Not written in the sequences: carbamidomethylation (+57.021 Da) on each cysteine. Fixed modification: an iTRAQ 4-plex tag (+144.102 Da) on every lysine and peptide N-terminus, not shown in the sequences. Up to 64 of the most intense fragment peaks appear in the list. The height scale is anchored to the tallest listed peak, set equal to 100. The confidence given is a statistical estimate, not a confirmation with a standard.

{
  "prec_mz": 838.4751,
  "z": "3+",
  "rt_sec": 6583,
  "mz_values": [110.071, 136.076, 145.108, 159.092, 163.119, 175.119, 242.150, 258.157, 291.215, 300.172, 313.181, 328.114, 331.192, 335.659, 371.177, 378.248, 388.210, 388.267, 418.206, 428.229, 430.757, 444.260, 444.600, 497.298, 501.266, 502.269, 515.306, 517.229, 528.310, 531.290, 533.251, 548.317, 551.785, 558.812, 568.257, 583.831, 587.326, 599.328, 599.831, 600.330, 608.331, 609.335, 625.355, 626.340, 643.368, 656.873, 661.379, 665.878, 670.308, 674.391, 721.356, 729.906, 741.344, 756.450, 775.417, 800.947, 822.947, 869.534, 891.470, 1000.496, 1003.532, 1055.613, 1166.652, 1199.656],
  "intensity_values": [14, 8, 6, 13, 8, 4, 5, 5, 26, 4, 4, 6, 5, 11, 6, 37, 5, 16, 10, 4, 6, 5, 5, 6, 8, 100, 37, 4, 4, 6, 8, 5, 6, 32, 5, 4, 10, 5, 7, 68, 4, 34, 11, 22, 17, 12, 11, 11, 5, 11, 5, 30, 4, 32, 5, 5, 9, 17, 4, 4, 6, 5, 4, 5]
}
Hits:
  EKDNIDITLQWLIQHSK: very high
Formula: C105[13C]9H185N28[15N]3O32
Precursor error: +0.8 ppm
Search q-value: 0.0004
Precursor neutral mass: 2512.403 Da
Order not shown by the fragments: E1-D3, I5-D6
Annotated peaks: 110.07 = H immonium, 145.11 = cleaved tag, 159.09 = W immonium, 242.15 = int(LQ), 258.16 = y3^2, 291.22 = y1, 300.17 = int(WL), 313.18 = y4-H2O^2, 331.19 = b3^2, 378.25 = y2, 388.21 = b4^2, 428.23 = int(LQW), 497.30 = y3-H2O, 502.27 = b6^2, 515.31 = y3, 528.31 = y7^2, 558.81 = b7^2, 583.83 = y8-NH3^2, 600.33 = b8-H2O^2, 609.34 = b8^2, 625.36 = y4-H2O, 626.34 = y4-NH3, 643.37 = y4, 656.87 = b9-H2O^2, 661.38 = b3, 665.88 = b9^2, 729.91 = b10^2, 756.45 = y5, 775.42 = b4, 822.95 = b11^2, 869.53 = y6, 1003.53 = b6, 1055.61 = y7, 1166.65 = y8-NH3, 1199.66 = b8-H2O

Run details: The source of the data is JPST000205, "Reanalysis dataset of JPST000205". Biological source: Homo sapiens. Sample conditions: strain: HCT116; material: cells; health: colorectal cancer; itraq mix: metastatic clone (116, 117) vs non-metastatic parent clone (114, 115). The digesting enzyme was trypsin. Spectrometer: LTQ Orbitrap Velos.